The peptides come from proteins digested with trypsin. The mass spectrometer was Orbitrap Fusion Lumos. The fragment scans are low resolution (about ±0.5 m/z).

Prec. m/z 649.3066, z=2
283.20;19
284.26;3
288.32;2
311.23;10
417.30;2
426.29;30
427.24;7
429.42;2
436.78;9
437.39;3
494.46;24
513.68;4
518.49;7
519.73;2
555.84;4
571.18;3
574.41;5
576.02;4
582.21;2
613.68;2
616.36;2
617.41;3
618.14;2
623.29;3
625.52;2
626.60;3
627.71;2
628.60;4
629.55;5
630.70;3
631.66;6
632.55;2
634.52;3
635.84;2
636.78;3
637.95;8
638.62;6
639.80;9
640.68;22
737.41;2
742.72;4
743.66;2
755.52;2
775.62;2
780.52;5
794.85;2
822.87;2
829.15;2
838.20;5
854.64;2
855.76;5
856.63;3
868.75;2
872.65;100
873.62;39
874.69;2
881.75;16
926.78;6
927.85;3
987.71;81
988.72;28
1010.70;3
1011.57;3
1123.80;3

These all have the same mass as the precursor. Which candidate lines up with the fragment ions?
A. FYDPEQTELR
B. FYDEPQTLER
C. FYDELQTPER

FYDPEQTELR (A).

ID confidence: near certain
Marked peaks:
283.20,a(2)
288.32,y(2)
311.23,b(2)
417.30,y(3)
426.29,b(3)
427.24,b(3) 13C
436.78,y(7) 2+
494.46,y(8) 2+
518.49,y(4)
628.60,y(5)-H2O
629.55,y(5)-NH3
630.70,y(5)-NH3 13C
634.52,b(5)-H2O
640.68,precursor-H2O 2+
775.62,y(6)
780.52,b(6)
854.64,y(7)-H2O
872.65,y(7)
873.62,y(7) 13C
881.75,b(7)
987.71,y(8)
988.72,y(8) 13C
1010.70,b(8)
1123.80,b(9)